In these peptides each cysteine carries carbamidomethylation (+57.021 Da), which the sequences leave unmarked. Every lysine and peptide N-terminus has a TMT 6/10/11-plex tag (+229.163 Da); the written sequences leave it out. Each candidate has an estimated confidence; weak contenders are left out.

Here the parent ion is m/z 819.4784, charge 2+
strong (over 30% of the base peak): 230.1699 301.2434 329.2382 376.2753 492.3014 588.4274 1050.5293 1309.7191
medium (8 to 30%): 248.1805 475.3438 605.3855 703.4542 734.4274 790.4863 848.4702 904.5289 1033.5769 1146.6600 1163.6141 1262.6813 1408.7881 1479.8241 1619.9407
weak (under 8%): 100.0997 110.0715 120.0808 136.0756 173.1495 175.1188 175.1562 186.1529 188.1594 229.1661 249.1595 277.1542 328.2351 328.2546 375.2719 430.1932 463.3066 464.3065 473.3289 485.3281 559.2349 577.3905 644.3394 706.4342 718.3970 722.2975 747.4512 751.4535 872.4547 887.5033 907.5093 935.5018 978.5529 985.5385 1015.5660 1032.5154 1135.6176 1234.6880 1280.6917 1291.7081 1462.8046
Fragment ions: 376.2753 y1; 475.3438 y2; 588.4274 y3; 703.4542 y4; 790.4863 y5; 904.5289 y6; 1033.5769 y7; 1146.6600 y8; 1309.7191 y9; 329.2382 b1; 492.3014 b2; 605.3855 b3; 734.4274 b4; 848.4702 b5; 935.5018 b6; 1050.5293 b7; 1163.6141 b8; 1262.6813 b9; 887.5033 y6-NH3; 1015.5660 y7-H2O; 1291.7081 y9-H2O; 1032.5154 b7-H2O; 301.2434 a1; 464.3065 a2; 577.3905 a3; 706.4342 a4; 907.5093 a6; 1135.6176 a8; 1234.6880 a9; 249.1595 YL-CO internal; 277.1542 YL internal; 430.1932 NSDL internal; 136.0756 imm(Y); 230.1699 tag ion
Possible peptides:
* VYLENSDLVK - 99%
Mods: only the fixed ones
Precursor error: -1.2 ppm
Bond coverage: 9 of 9
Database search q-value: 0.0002
Observed mass: 1636.942 Da

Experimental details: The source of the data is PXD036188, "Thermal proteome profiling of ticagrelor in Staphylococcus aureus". Species sampled: Staphylococcus aureus. The sample: tmt mix: ticagrelor doses and temperatures (2D thermal proteome profiling). Proteins were cut into peptides with trypsin. Data were collected on Q Exactive.